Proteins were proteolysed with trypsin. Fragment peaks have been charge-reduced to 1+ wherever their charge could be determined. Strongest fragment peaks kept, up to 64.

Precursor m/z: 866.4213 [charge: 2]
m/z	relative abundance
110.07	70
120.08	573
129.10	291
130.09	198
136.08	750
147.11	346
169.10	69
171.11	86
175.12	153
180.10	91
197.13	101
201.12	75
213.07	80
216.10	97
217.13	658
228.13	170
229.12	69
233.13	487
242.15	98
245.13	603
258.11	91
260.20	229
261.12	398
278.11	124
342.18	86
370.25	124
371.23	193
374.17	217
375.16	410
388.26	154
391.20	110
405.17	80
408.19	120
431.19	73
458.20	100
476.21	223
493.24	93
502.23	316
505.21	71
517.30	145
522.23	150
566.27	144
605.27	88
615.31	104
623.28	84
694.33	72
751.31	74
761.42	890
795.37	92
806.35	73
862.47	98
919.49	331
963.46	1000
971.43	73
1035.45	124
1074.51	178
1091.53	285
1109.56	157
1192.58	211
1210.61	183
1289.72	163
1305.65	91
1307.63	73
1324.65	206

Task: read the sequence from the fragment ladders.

Precursor m/z = 866.4213, charge = 2+, neutral mass = 1730.828 Da.

y ions: C-terminus first, starting mass water plus a proton (19.018):
y1 147.11: +128.09 = K
y2 260.20: +113.09 = L/I
y3 388.26: +128.06 = Q
y4 517.30: +129.04 = E
y6 761.42: +244.12 = a gap that may be F + P, or L/I + M (this step gives no order)
y7 862.47: +101.05 = T
y8 919.49: +57.02 = G
y9 1109.56: +190.07 = W(+3.99)
y10 1210.61: +101.05 = T
y11 1324.65: +114.04 = N
Beyond the last y ion, up to the whole peptide (MH+): 407.19 = a stretch that the mass alone does not identify

Stepping through the b ions from the N-terminus, beginning from a proton (1.007):
b2 245.13: +244.12 = a gap that may be F + P, or L/I + M (this step gives no order)
b3 408.19: +163.06 = Y
b4 522.23: +114.04 = N
b5 623.28: +101.05 = T
b(n) 971.43: +348.15 = a stretch that the mass alone does not identify

What the steps support is [gap 244.12]YNTW[Trp->Kynurenin]GT[gap 244.12]EQLK; they leave the rest open. Read L as L or I.

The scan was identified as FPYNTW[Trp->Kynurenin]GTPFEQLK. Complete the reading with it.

The gap of 244.12 is FP, calculated 244.121.
The gap of 244.12 is PF, calculated 244.121.
Total: 1730.830 Da calculated, 1730.828 Da from the precursor.

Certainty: fairly high
Fragment annotation: y6 761.42, imm Y 136.08, a2 217.13, b2 245.13, imm F 120.08, int. PY-CO 233.13, int. PYN 375.16, int. PY 261.12, y1 147.11, y8 919.49, int. PFEQ 502.23, y1-H2O 129.10, y2 260.20, int. PYNT 476.21, int. PFE 374.17, y11 1324.65, y1-NH3 130.09, y3-NH3 371.23, y10 1210.61, y9 1109.56, y3 388.26, b4 522.23, y4 517.30, int. YN 278.11, y3-H2O 370.25, b3 408.19, int. PFEQL 615.31, int. QL 242.15, y7 862.47, int. NT 216.10, int. EQ 258.11, b5-H2O 605.27, b5 623.28, y11-NH3 1307.63, b8 971.43, b4-NH3 505.21